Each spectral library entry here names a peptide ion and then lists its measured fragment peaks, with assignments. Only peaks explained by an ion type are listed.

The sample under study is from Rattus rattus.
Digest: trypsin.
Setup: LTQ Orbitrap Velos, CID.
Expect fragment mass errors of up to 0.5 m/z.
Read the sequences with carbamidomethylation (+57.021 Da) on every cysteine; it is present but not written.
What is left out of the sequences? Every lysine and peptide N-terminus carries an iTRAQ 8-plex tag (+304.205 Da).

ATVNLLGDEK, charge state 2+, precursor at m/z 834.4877
376.31 54 b1
451.31 40 y1
459.34 23 b2-H2O
477.30 17 b2
548.30 12 a3
558.30 23 b3-H2O
562.31 32 y2-H2O
576.35 31 b3
580.34 90 y2
581.31 12 y2 isotope
690.44 55 b4
691.40 16 b4 isotope
695.40 12 y3
735.48 9 y4-NH3
752.48 80 y4
753.44 15 y4 isotope
775.55 16 a5
803.52 79 b5
804.51 25 b5 isotope
865.55 37 y5
866.57 12 y5 isotope
916.61 71 b6
917.62 24 b6 isotope
973.64 17 b7
978.62 27 y6
1075.62 8 y7-NH3
1088.64 100 b8
1089.62 45 b8 isotope
1092.63 53 y7
1093.68 22 y7 isotope
1191.67 22 y8
1217.63 34 b9
1218.63 12 b9 isotope
1292.68 47 y9
1293.65 22 y9 isotope
Certainty: 99%

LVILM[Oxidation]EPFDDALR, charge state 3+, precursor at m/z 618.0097
390.28 32 a1
417.28 30 y7++
445.82 48 b5++
510.32 15 b6++
517.22 80 b2
518.38 15 b2 isotope
555.17 34 y9++
589.22 14 y5
630.38 88 b3
631.33 15 b3 isotope
668.27 17 y11++
689.76 9 b9++
717.92 13 y12++
736.20 14 y6
743.47 69 b4
744.53 9 b4 isotope
782.64 18 b11++
833.18 100 y7
834.20 22 y7 isotope
839.33 10 b12++
890.35 27 b5
962.16 35 y8
963.05 9 y8 isotope
1019.23 41 b6
1109.26 12 y9
Certainty: 99%

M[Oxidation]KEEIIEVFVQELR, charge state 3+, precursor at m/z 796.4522
288.26 33 y2
452.26 8 b1
507.45 8 b3++
545.30 22 y4
571.72 38 b4++
614.35 9 y10-H2O++
628.48 43 b5++
644.40 37 y5
645.42 12 y5 isotope
685.10 32 b6++
749.59 58 b7++
791.54 14 y6
799.21 17 b8++
890.61 68 y7
891.58 28 y7 isotope
922.28 11 b10++
968.50 11 y13++
1019.51 100 y8
1020.62 38 y8 isotope
1050.90 19 b12++
1132.62 62 y9
1133.68 36 y9 isotope
1245.72 18 y10
1246.80 16 y10 isotope
1374.73 12 y11
1375.80 12 y11 isotope
Certainty: 99%

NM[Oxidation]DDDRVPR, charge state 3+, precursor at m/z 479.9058
175.13 2 y1
264.33 35 y4++
272.23 9 y2
321.88 100 y5++
370.37 3 y6-H2O++
371.29 9 y3
372.38 1 y3 isotope
379.43 27 y6++
419.31 8 b1
420.34 1 b1 isotope
534.27 3 b6++
583.97 2 b7++
681.34 3 b3
682.36 1 b3 isotope
796.40 10 b4
797.37 3 b4 isotope
Certainty: 99%

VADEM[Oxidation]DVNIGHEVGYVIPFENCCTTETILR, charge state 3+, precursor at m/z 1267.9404
404.35 5 b1
590.27 10 b3
719.21 6 b4
751.44 5 b11++
815.64 12 b12++
833.38 10 y7
865.37 16 b13++
893.85 13 b14++
975.90 25 b15++
993.32 17 y8
1016.00 4 b16-H2O++
1025.21 46 b16++
1081.39 22 b17++
1307.61 11 b9
1308.68 7 b9 isotope
1364.71 6 b10
1365.70 4 b10 isotope
1396.65 7 y11
1411.48 10 y24++
1543.68 4 y12
1606.88 4 y27++
1623.73 7 y13-NH3
1624.69 5 y13-NH3 isotope
1640.73 95 y13
1641.68 100 y13 isotope
1753.80 17 y14
1754.78 21 y14 isotope
1852.84 5 y15
1853.76 6 y15 isotope
Certainty: 99%